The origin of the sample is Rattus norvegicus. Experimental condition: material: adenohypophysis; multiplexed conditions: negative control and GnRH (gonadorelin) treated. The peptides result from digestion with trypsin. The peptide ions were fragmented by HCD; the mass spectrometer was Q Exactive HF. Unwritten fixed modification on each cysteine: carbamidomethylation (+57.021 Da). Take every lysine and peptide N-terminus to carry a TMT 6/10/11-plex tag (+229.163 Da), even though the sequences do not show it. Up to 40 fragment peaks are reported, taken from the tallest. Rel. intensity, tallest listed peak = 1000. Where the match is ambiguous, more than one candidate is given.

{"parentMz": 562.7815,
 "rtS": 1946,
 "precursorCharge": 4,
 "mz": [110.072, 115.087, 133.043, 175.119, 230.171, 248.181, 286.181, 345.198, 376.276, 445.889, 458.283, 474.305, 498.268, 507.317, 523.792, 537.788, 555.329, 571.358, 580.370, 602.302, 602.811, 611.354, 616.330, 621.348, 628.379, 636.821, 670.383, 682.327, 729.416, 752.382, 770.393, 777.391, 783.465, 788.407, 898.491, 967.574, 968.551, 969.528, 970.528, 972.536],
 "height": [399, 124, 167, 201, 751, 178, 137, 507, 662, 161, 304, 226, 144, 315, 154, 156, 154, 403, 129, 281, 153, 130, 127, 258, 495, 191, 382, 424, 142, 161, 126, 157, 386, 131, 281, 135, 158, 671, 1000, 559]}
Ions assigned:
175.119 → y1+ +R
474.305 → y4+ +SLV
571.358 → y5+ +P
286.181 → y5++
628.379 → y6+ +G
788.407 → y7+ +C
616.330 → b3+ +WEA
729.416 → b4+ +L
537.788 → b7++ +HAH
682.327 → b9++ +EC
611.354 → y6-NH3+
770.393 → y7-H2O+
110.072 → H immonium
133.043 → C(cam) immonium
230.171 → whole tag
Proposed peptide: WEALHAHECPCGPSLVR (99%)
PTMs: only the fixed ones
Elemental formula: C95[13C]4H151N28[15N]O27S2
Explained intensity: 35%
Bond coverage: 9 of 16
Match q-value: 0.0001
Protein: Holocytochrome c-type synthase (Hccs, D3ZL85)
Location: 174-190
Organism: Rattus norvegicus
Order not fixed by the main ion series: W1-A3, H5-H7, E8-C9, S14-V16